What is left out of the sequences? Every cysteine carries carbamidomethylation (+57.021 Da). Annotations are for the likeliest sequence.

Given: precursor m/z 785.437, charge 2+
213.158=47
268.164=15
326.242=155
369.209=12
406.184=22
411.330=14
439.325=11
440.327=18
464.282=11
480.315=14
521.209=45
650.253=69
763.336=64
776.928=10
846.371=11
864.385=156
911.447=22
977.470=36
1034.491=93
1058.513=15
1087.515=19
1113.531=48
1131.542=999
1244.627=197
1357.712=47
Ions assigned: 213.158 = b2, 268.164 = internal-LPG, 326.242 = b3, 369.209 = internal-PGLT, 406.184 = y3, 411.330 = a4, 439.325 = b4, 521.209 = y4, 650.253 = y5, 763.336 = y6, 776.928 = precursor-NH3++, 846.371 = y7-H2O, 864.385 = y7, 977.470 = y8, 1034.491 = y9, 1113.531 = y10-H2O, 1131.542 = y10, 1244.627 = y11, 1357.712 = y12
Possible peptides:
1) VLILPGLTLEDCAR: secure, 99%
Chemical formula: C69H120N18O21S | Matched intensity: 95% | Cleavages seen: 10 of 13 | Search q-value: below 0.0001 | Observed mass: 1568.859 Da

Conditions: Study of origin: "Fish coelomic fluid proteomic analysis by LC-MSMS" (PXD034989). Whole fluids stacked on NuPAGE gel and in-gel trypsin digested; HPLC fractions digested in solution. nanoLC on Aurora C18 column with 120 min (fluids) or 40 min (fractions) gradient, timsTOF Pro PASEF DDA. The peptides result from digestion with trypsin. Instrument: timsTOF Pro.